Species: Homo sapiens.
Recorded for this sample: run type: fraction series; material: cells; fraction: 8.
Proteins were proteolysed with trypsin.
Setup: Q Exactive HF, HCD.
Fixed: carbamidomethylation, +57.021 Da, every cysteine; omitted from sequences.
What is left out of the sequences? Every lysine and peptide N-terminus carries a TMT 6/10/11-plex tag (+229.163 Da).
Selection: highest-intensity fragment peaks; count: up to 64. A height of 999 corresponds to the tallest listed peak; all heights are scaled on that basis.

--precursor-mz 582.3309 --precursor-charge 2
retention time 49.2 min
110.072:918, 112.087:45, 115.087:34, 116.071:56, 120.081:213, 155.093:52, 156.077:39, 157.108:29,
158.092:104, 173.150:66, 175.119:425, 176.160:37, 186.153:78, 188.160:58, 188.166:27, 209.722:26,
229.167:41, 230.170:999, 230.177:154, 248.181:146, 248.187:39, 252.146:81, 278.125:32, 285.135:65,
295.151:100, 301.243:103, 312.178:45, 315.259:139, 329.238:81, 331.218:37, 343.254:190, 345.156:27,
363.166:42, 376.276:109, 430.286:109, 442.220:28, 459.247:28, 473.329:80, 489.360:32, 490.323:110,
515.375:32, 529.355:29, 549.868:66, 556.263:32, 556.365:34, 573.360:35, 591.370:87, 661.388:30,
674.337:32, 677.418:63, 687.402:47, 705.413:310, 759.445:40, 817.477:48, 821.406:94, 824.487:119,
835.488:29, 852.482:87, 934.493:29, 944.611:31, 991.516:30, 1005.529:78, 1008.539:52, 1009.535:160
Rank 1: IFTNFHR (50%); alternatively LFTNFHR (50%)
The I/L forms fit the peaks equally well.
Annotated peaks (best match): 110.072 imm(H); 112.087 imm(R-NH3); 120.081 imm(F); 157.108 y1-H2O; 158.092 y1-NH3; 175.119 y1; 230.170 cleaved tag; 285.135 FH internal; 295.151 y2-NH3; 312.178 y2; 315.259 a1; 343.254 b1; 345.156 FTN-H2O internal; 363.166 FTN internal; 442.220 y3-NH3; 459.247 y3; 490.323 b2; 556.263 y4-NH3; 573.360 b3-H2O; 591.370 b3; 674.337 y5; 677.418 a4; 687.402 b4-H2O; 705.413 b4; 821.406 y6; 824.487 a5; 852.482 b5